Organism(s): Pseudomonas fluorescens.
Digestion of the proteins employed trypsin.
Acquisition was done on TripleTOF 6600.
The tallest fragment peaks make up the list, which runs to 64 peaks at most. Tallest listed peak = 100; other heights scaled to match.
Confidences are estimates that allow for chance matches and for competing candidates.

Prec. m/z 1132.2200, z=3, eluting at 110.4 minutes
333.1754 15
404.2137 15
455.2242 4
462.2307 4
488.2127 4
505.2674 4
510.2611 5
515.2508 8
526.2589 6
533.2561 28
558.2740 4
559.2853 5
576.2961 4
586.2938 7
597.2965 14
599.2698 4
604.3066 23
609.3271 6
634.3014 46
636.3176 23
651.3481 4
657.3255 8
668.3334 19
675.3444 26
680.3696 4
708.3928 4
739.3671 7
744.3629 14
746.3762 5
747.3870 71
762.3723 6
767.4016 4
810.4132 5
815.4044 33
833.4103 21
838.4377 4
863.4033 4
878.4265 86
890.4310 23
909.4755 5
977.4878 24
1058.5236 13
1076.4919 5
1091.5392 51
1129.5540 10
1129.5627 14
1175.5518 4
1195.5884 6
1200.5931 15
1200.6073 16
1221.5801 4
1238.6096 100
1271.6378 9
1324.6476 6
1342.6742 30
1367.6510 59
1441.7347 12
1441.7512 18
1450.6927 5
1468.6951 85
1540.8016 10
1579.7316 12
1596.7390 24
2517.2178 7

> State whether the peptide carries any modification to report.
No.

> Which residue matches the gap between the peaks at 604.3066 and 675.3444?
The residue matching the gap of 71.0378 is alanine (A), residue mass 71.0371.

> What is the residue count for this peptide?
Its length is 35 residues.

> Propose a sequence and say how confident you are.
FGVSAAAASAGPAAAAAVVEEQTEFNVMLTEAGEK
Confidence in the match: secure, 99%

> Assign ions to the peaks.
[(333.1754, "y3"), (404.2137, "y4"), (462.2307, "b5"), (515.2508, "y5-H2O"), (533.2561, "y5"), (586.2938, "b7-H2O"), (604.3066, "b7"), (634.3014, "y6"), (657.3255, "b8-H2O"), (675.3444, "b8"), (744.3629, "b9-H2O"), (747.3870, "y7"), (762.3723, "b9"), (815.4044, "b10-H2O"), (833.4103, "b10"), (863.4033, "y15²⁺"), (878.4265, "y8"), (890.4310, "b11"), (977.4878, "y9"), (1058.5236, "b13"), (1091.5392, "y10"), (1129.5627, "b14"), (1195.5884, "y23-H2O²⁺"), (1200.6073, "b15"), (1221.5801, "y11-NH3"), (1238.6096, "y11"), (1271.6378, "b16"), (1324.6476, "b17-H2O"), (1342.6742, "b17"), (1367.6510, "y12"), (1441.7512, "b18"), (1450.6927, "y13-H2O"), (1468.6951, "y13"), (1540.8016, "b19"), (1579.7316, "y14-NH3"), (1596.7390, "y14"), (2517.2178, "b27")]

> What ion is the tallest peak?
Assignment for m/z 1238.6096: y11, i.e. the last 11 residues (FNVMLTEAGEK), charge 1+.

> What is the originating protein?
Large ribosomal subunit protein bL12 (rplL, A0A5E6MWH7), residues 31 to 65.